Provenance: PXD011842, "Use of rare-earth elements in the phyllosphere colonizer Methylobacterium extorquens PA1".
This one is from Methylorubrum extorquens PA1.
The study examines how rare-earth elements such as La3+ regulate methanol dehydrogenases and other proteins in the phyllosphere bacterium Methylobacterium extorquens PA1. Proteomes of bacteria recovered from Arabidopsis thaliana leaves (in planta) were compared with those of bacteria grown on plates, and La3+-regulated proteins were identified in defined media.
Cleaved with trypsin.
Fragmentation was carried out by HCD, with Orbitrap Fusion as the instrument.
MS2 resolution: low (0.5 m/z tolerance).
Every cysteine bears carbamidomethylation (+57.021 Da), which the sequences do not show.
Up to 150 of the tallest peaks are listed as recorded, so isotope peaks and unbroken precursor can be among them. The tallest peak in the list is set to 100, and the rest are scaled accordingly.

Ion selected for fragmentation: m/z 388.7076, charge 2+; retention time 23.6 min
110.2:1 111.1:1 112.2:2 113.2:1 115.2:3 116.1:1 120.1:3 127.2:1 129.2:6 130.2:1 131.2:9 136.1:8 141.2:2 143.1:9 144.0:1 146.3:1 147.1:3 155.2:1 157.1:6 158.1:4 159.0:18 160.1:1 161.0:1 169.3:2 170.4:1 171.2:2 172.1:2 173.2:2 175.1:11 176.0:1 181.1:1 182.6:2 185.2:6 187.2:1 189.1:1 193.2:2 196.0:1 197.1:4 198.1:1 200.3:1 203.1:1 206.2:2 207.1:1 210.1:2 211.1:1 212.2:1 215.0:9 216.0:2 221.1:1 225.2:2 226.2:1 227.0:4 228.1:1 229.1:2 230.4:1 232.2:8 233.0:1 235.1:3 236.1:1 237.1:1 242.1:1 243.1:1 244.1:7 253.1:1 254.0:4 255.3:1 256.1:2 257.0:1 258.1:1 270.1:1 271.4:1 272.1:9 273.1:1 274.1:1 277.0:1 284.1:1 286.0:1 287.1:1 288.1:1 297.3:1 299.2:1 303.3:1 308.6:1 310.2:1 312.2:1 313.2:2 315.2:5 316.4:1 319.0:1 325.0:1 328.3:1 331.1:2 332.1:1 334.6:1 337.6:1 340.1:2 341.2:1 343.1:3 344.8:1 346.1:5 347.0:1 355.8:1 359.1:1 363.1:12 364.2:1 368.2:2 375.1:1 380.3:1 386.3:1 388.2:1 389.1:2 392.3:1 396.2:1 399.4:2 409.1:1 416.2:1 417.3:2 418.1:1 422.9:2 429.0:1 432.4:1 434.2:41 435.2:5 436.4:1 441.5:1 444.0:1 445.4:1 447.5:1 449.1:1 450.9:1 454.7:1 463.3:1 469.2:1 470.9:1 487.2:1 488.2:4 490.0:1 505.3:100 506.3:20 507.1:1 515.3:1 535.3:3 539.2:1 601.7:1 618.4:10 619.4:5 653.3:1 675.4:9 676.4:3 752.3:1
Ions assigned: 175.1 y1, 232.2 y2, 363.1 y3, 434.2 y4, 505.3 y5, 618.4 y6, 675.4 y7, 159.0 b2, 272.1 b3, 343.1 b4, 157.1 y1-H2O, 215.0 y2-NH3, 346.1 y3-NH3, 488.2 y5-NH3, 131.2 a2, 244.1 a3, 364.2 y3 13C, 435.2 y4 13C, 506.3 y5 13C, 619.4 y6 13C, 676.4 y7 13C
Top hit: TGIAAMGR (0.99)
Molecular formula: C31H57N11O10S
Mass error: -0.5 ppm
Explained intensity: 61%
Bonds covered: 7 of 7
Protein match: Acetolactate synthase small subunit (ilvN, A0A1S1P219)
Species: Methylorubrum extorquens
Measured neutral mass: 775.401 Da